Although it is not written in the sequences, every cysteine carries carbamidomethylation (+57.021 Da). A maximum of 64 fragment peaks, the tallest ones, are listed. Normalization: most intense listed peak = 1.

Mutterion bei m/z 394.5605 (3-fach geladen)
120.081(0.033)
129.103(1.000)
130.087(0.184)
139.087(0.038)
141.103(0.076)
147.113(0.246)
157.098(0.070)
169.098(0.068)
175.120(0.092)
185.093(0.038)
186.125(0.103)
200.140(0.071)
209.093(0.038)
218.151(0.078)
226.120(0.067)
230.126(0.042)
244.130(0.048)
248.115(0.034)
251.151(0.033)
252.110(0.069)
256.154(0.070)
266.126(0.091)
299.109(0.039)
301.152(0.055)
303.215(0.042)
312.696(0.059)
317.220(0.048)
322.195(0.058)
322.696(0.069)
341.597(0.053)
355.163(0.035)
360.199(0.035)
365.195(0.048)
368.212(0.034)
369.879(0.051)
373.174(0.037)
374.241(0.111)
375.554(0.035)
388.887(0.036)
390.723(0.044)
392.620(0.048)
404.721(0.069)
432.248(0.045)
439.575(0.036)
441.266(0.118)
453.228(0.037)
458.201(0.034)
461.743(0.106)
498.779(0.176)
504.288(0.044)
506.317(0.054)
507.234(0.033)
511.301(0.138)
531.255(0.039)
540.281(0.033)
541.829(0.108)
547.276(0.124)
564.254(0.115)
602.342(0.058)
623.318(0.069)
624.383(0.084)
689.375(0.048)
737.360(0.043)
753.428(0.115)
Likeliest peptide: GKDKELHNIK [99%]
Mods: none; Chemical formula: C51H88N16O16; Mass error: +2.7 ppm; Matched intensity: 57%; Protein's organism: Homo sapiens; Residues the ladder does not order: none
Fragment assignments: 129.103 -> y1-H2O | 130.087 -> y1-NH3 | 147.113 -> y1 | 169.098 -> b2-NH3 | 186.125 -> b2 | 256.154 -> y4^2+ | 301.152 -> b3 | 312.696 -> y5^2+ | 355.163 -> int. DKE-H2O | 365.195 -> int. LHN | 368.212 -> y6-H2O^2+ | 373.174 -> int. DKE | 374.241 -> y3 | 375.554 -> y9^3+ | 388.887 -> precursor-NH3^3+ | 404.721 -> b7^2+ | 441.266 -> y7^2+ | 453.228 -> b8-NH3^2+ | 461.743 -> b8^2+ | 498.779 -> y8^2+ | 511.301 -> y4 | 540.281 -> b5-H2O | 624.383 -> y5 | 753.428 -> y6

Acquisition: The sample comes from Homo sapiens. The sample was digested using trypsin. MS2 spectra: HCD, acquired on Q Exactive.